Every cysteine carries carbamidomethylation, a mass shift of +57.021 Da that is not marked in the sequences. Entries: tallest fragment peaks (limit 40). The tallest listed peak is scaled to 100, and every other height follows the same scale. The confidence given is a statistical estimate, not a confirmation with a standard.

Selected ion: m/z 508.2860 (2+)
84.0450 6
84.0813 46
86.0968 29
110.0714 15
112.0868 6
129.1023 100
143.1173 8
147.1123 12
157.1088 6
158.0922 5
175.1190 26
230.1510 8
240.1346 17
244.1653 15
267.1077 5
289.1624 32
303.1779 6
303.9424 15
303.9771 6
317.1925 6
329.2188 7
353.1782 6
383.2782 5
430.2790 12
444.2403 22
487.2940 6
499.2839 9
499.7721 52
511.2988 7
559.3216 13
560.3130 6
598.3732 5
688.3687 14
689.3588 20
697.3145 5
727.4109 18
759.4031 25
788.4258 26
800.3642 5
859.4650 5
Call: RLLSQENR - confident
Monoisotopic mass: 1014.5570 Da | Mass error: +0.4 ppm | Matched intensity: 32% | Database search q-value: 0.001 | Species: Mus musculus | Measured neutral mass: 1014.557 Da
Annotation:
499.7721 precursor-NH3^2
289.1624 y2
86.0968 imm(L/I)
175.1190 y1
727.4109 b6
499.2839 precursor-H2O^2
84.0450 imm(E-H2O)
157.1088 y1-H2O
112.0868 imm(R-NH3)
598.3732 b5
859.4650 y7
158.0922 y1-NH3
383.2782 b3

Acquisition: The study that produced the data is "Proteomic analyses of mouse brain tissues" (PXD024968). The material is from Mus musculus. Proteins were cut into peptides with trypsin. The mass spectrometer used was Q Exactive HF, with HCD as the fragmentation method.